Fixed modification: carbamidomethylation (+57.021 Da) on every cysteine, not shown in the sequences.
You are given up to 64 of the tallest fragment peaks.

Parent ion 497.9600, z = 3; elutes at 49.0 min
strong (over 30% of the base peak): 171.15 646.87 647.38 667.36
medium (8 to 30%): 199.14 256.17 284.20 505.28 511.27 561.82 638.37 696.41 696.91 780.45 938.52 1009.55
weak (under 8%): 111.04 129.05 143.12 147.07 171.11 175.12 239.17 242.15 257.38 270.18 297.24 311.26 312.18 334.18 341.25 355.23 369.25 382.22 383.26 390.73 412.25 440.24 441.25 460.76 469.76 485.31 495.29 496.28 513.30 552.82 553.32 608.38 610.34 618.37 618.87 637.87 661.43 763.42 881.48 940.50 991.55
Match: VVGLLAGTLGVAQHR picked at isotope +1
Confidence: fairly confident
Molecular formula: C66H115N21O18; Calculated mass: 1489.8729 Da; Matched intensity: 93%; Source protein: 2-(3-amino-3-carboxypropyl)histidine synthase subunit 2 (DPH2, Q9BQC3); Position in protein: 283-297; Observed mass: 1490.858 Da (M+1 peak); Stretches of unproven order: none
Interpreted peaks: 143.12 internal-GL-CO; 171.11 internal-GL; 171.15 a2; 175.12 y1; 199.14 b2; 242.15 internal-LAG; 256.17 b3; 270.18 internal-VGL; 284.20 internal-GLL; 312.18 y2; 334.18 y6(2+); 341.25 a4; 355.23 internal-GLLA; 369.25 b4; 382.22 y7-NH3(2+); 383.26 internal-VGLL; 390.73 y7(2+); 440.24 y3; 441.25 y8(2+); 460.76 y9-H2O(2+); 469.76 y9(2+); 496.28 y10-H2O(2+); 505.28 y10(2+); 511.27 y4; 552.82 y11-H2O(2+); 553.32 y11-H2O(2+)+i; 561.82 y11(2+); 610.34 y5; 618.37 y12(2+); 618.87 y12(2+)+i; 637.87 y13-H2O(2+); 638.37 y13-H2O(2+)+i; 646.87 y13(2+); 647.38 y13(2+)+i; 667.36 y6; 696.41 y14(2+); 696.91 y14(2+)+i; 763.42 y7-NH3; 780.45 y7; 938.52 y9; 991.55 y10-H2O; 1009.55 y10

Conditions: The sample under study is from Homo sapiens. enzyme=trypsin. Ion dissociation was performed by HCD.